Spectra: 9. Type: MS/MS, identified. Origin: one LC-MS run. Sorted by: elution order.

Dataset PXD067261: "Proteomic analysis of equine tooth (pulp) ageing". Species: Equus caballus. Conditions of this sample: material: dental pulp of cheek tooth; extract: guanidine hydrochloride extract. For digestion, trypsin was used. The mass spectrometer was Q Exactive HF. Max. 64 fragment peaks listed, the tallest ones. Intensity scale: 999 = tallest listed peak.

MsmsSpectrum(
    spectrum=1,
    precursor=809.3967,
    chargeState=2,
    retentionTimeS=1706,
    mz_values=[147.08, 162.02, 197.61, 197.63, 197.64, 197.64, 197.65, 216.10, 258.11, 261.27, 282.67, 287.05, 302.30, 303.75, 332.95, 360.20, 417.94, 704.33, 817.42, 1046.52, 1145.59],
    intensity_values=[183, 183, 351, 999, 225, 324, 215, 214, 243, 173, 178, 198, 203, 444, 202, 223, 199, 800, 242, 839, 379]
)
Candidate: TNQEVTQISQEGQR
Certainty: 0.90
Modifications: none | Formula: C64H108N22O27 | Calculated mass: 1616.7754 Da | Residues the ladder does not order: T1-N2, Q3-E4, T6-Q7, S9-E11, G12-R14
Peak identities: 216.10 b(2)+ | 360.20 y(3)+ | 704.33 y(6)+ | 817.42 y(7)+ | 1046.52 y(9)+ | 1145.59 y(10)+

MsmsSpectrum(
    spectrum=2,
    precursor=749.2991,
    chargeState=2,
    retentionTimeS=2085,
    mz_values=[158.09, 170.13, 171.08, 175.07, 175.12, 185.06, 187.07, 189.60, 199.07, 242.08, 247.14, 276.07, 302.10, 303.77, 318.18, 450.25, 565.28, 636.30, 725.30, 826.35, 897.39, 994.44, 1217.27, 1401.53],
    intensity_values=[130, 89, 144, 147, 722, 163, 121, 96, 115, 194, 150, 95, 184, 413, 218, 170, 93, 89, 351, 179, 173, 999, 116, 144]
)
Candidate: DSGEDPATC[Carbamidomethyl]DFQR
Certainty: 0.99
Modifications: carbamidomethylation on C9 | Formula: C59H88N18O26S | Calculated mass: 1496.5838 Da | Residues the ladder does not order: D1-D5, F11-Q12
Peak identities: 158.09 y(1)-NH3+ | 175.07 a(2)+ | 175.12 y(1)+ | 185.06 b(2)-H2O+ | 187.07 int GE | 242.08 b(3)-H2O+ | 276.07 int C[Carbamidomethyl]D | 302.10 int GED | 450.25 y(3)+ | 565.28 y(4)+ | 725.30 y(5)+ | 826.35 y(6)+ | 897.39 y(7)+ | 994.44 y(8)+

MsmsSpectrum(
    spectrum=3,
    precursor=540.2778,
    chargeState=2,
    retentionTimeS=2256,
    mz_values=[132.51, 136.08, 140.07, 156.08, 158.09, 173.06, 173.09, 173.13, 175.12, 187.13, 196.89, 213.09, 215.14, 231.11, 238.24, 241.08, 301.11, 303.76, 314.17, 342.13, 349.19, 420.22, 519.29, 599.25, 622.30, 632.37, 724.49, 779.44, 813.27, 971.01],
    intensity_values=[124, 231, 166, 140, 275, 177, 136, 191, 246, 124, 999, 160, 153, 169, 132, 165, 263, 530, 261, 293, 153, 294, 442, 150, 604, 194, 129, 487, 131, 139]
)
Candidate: GDQFLVGTSR
Certainty: 0.99
Modifications: none | Formula: C46H74N14O16 | Calculated mass: 1078.5407 Da | Residues the ladder does not order: G1-D2, G7-S9
Peak identities: 158.09 y(1)-NH3+ | 173.06 b(2)+ | 175.12 y(1)+ | 301.11 b(3)+ | 420.22 y(4)+ | 519.29 y(5)+ | 632.37 y(6)+ | 779.44 y(7)+

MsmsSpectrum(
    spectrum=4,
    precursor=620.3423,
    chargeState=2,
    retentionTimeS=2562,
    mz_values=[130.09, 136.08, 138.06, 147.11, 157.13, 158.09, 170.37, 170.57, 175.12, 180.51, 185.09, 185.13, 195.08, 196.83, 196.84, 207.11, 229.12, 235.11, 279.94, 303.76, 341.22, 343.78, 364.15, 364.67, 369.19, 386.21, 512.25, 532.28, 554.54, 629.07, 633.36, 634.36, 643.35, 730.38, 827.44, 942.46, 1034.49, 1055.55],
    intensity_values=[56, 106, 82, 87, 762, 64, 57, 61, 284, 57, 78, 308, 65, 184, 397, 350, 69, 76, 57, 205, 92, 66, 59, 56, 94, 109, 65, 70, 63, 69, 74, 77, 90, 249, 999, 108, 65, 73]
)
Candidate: AIIDPSSGLPNR
Certainty: 0.99
Modifications: none | Formula: C53H90N16O18 | Calculated mass: 1238.6619 Da | Residues the ladder does not order: A1-I2, S7-L9, P10-N11
Peak identities: 157.13 a(2)+ | 158.09 y(1)-NH3+ | 175.12 y(1)+ | 185.09 int PS | 185.13 b(2)+ | 229.12 int ID | 369.19 y(3)-NH3+ | 386.21 y(3)+ | 643.35 y(6)+ | 730.38 y(7)+ | 827.44 y(8)+ | 942.46 y(9)+ | 1055.55 y(10)+

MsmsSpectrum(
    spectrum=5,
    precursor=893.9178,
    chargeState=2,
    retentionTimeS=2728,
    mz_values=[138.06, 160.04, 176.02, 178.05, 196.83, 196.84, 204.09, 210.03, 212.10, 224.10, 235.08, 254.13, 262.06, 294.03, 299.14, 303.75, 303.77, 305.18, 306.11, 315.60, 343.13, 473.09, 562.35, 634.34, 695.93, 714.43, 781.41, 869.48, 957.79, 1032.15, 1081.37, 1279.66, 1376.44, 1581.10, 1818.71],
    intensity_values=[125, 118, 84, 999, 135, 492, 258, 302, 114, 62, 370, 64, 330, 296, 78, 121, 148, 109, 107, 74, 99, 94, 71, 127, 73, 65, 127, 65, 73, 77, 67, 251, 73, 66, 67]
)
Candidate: M[Oxidation]SASDPNSSIFLTDSAK
Certainty: 0.90
Modifications: oxidation on M1 | Formula: C74H119N19O30S | Calculated mass: 1785.8091 Da | Residues the ladder does not order: M1-S2, S4-D5, P6-I10, L12-D14, S15-K17
Peak identities: 235.08 b(2)+ | 305.18 y(3)+ | 306.11 b(3)+ | 634.34 y(6)+ | 781.41 y(7)+ | 1279.66 y(12)+

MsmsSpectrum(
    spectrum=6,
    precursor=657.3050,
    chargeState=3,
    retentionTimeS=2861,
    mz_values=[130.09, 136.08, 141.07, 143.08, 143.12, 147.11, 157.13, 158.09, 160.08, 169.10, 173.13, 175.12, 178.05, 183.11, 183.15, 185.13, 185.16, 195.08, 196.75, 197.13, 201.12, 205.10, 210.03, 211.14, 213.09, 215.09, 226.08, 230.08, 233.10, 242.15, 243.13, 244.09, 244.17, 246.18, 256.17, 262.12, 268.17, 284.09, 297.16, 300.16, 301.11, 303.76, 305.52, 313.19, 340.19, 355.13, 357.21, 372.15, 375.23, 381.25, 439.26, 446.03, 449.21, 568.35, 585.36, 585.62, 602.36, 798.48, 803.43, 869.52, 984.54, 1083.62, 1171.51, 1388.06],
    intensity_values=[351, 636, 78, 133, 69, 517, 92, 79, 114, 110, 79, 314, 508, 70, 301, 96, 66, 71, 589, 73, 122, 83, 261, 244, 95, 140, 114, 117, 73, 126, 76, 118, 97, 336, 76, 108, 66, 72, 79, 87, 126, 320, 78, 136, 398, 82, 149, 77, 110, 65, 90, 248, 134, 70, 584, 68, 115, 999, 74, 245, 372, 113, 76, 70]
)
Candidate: AANDAGYFNNEM[Oxidation]APIEVK
Certainty: 0.90
Modifications: oxidation on M12 | Formula: C85H128N22O30S | Calculated mass: 1968.8887 Da | Residues the ladder does not order: N3-D4, A5-E11, M12-A13, P14-I15
Peak identities: 130.09 y(1)-NH3+ | 136.08 imm. Y | 143.08 b(2)+ | 147.11 y(1)+ | 244.09 int DAG | 246.18 y(2)+ | 301.11 int AND | 340.19 int PIE | 355.13 b(4)-NH3+ | 357.21 y(3)-H2O+ | 372.15 b(4)+ | 375.23 y(3)+ | 439.26 int PIEV | 585.36 y(5)+ | 803.43 y(7)+

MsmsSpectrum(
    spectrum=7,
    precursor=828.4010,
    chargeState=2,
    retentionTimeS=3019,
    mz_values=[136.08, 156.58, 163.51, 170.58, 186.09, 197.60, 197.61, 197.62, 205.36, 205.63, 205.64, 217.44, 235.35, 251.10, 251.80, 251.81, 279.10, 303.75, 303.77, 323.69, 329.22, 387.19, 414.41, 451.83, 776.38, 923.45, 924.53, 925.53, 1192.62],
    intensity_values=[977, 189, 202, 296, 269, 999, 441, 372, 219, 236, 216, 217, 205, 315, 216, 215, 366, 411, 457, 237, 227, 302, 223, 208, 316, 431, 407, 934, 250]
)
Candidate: YDGQVAVFGSDLQEK
Certainty: 0.90
Modifications: none | Formula: C73H110N18O26 | Calculated mass: 1654.7839 Da | Residues the ladder does not order: Y1-D2, G3-Q4, V5-V7, G9-K15
Peak identities: 136.08 imm. Y | 251.10 a(2)+ | 279.10 b(2)+ | 387.19 y(3)-NH3+ | 776.38 y(7)+ | 923.45 y(8)+ | 1192.62 y(11)+

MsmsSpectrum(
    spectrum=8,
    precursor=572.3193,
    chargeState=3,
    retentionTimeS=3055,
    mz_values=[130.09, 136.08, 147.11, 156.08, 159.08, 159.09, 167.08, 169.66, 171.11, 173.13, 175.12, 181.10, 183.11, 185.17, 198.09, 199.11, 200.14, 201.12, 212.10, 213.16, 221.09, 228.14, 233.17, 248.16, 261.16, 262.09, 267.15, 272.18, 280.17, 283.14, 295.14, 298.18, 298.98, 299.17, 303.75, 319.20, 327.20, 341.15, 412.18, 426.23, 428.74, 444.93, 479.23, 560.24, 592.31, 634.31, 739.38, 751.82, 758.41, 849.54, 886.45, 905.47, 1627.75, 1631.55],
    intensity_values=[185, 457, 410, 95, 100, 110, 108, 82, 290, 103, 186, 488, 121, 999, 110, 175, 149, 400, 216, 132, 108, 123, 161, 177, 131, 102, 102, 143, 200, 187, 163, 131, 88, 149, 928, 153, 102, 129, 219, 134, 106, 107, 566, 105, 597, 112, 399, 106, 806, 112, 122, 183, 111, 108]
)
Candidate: LVPTVQATFPENAVTK
Certainty: 0.90
Modifications: none | Formula: C78H127N19O24 | Calculated mass: 1713.9301 Da | Residues the ladder does not order: L1-V2, P3-T8, P10-V14
Peak identities: 130.09 y(1)-NH3+ | 147.11 y(1)+ | 185.17 a(2)+ | 201.12 y(4)-NH3++ | 213.16 b(2)+ | 248.16 y(2)+ | 280.17 int VPT-H2O | 298.18 int VPT | 299.17 int VQA | 341.15 int PEN | 412.18 int PENA | 426.23 int PTVQ | 758.41 y(7)+ | 905.47 y(8)+

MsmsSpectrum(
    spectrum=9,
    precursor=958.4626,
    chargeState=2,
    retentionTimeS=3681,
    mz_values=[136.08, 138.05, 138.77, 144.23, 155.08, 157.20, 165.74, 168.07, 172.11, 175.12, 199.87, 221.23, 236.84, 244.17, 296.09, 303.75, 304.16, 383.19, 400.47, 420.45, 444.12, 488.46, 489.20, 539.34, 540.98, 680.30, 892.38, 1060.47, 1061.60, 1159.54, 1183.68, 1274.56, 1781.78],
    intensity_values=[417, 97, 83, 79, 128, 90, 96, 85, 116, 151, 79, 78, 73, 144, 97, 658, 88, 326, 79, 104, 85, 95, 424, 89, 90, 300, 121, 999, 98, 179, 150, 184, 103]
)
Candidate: GFIGPGIDVPAPDMSTGER
Certainty: 0.90
Modifications: none | Formula: C83H130N22O28S | Calculated mass: 1914.9146 Da | Residues the ladder does not order: G1-I7, P10-A11, P12-D13, M14-G17
Peak identities: 175.12 y(1)+ | 304.16 y(2)+ | 383.19 int PGID | 680.30 y(6)+ | 892.38 y(8)+ | 1060.47 y(10)+ | 1159.54 y(11)+ | 1274.56 y(12)+